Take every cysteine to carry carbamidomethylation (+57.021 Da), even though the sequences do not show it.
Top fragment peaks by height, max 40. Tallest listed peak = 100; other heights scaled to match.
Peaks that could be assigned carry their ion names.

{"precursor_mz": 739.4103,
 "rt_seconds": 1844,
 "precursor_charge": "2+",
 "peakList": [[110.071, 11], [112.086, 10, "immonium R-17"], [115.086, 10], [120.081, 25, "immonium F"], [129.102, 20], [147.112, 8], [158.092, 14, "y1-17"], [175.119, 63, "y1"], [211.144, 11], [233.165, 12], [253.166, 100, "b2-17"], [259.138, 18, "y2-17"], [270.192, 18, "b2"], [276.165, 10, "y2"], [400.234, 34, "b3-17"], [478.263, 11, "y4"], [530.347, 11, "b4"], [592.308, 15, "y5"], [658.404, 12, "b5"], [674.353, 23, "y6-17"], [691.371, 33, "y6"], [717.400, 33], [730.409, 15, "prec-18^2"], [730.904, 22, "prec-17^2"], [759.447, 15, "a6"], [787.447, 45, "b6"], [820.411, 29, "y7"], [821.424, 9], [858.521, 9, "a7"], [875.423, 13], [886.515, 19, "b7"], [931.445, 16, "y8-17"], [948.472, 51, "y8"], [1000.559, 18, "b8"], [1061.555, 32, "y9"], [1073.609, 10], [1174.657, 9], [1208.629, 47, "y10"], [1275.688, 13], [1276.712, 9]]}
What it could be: {"LRFIQEVNTTTR": "99%"}
Theoretical neutral mass: 1476.8049 Da | Precursor mass error: +0.8 ppm | Explained intensity: 81% | Backbone bonds with an ion: 9 of 11 | Residues the ladder does not order: L1-R2

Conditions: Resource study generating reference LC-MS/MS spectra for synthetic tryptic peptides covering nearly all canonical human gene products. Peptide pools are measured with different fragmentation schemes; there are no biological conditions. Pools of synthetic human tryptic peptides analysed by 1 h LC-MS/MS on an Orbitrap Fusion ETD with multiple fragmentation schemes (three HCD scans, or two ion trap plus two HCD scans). Sample conditions: run type: standard. Precursors were fragmented using HCD. Material: synthetic peptides.